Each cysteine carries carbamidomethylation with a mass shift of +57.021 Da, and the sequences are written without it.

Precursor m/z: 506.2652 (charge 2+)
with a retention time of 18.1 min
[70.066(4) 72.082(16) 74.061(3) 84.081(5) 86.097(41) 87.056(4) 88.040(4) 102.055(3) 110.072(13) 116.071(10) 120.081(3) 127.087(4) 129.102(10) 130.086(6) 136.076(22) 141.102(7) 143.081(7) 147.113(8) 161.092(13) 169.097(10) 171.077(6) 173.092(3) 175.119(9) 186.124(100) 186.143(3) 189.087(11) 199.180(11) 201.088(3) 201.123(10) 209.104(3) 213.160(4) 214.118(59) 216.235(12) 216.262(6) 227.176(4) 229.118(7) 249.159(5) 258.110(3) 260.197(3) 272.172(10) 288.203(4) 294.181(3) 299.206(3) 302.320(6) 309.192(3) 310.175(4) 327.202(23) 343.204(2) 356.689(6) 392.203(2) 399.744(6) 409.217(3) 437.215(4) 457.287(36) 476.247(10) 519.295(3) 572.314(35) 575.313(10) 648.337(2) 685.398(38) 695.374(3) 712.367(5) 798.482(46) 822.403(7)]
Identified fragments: [(72.082, "V immonium"), (74.061, "T immonium"), (86.097, "L/I immonium"), (88.040, "a1"), (102.055, "E immonium"), (110.072, "H immonium"), (175.119, "y1"), (201.123, "a2"), (229.118, "b2"), (356.689, "y6(2+)"), (392.203, "y7(2+)"), (409.217, "a4"), (437.215, "b4"), (476.247, "y4"), (575.313, "y5"), (712.367, "y6")]
First choice: DLAHVTAER
Confidence in the match: 0.99
Elemental formula: C42H70N14O15; Theoretical neutral mass: 1010.5145 Da; Precursor error: +1.3 ppm; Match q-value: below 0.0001
Likely co-fragmented peptide: NVLIDGKPR, 2+, precursor 506.30. Ions: b2 214.118, y2 272.172, b3 327.202, y4 457.287, y5 572.314, y6 685.398, y7 798.482

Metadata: Organism(s): Giardia duodenalis assemblage B. Conditions of this sample: strain: WBC6; material: trophozoites; genotype: wild type (untransfected); medium: modified TYI-S-33. The protease used was trypsin. Acquisition details: instrument Q Exactive HF, fragmentation HCD.